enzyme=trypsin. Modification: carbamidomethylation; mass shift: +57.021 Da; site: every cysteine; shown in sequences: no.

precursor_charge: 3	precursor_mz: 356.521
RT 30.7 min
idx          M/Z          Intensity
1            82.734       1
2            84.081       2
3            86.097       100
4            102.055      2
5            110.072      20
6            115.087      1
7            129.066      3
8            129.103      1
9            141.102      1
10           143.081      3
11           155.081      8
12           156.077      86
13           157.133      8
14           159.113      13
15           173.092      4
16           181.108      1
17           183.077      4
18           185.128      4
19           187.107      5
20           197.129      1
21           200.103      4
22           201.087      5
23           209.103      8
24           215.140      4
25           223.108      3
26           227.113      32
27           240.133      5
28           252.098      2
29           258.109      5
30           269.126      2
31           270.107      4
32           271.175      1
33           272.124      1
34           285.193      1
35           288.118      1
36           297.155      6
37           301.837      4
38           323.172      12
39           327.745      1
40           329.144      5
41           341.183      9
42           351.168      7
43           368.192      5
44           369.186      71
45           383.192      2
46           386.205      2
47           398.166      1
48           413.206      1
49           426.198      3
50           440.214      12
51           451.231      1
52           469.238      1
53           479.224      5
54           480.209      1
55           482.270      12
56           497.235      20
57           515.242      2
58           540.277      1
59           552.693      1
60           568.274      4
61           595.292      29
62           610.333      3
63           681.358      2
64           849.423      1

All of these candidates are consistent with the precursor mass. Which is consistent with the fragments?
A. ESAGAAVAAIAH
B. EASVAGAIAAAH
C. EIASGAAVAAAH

Best fit: B
How many b and y ions match? 4 for A, 10 for B and 5 for C.

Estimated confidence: near certain
Peak identities:
86.097 imm. L/I
102.055 a1
110.072 imm. H
115.087 internal-AA-28
129.066 internal-AG
143.081 internal-AA
156.077 y1
157.133 internal-AI-28
159.113 internal-SV-28
173.092 a2
183.077 b2-18
185.128 internal-AI
187.107 internal-SV
200.103 internal-AGA
201.087 b2
209.103 y2-18
227.113 y2
270.107 b3-18
288.118 b3
341.183 y8^2
369.186 y4
440.214 b5-18
482.270 y5
497.235 b6-18
515.242 b6
568.274 b7-18
610.333 y7
681.358 y8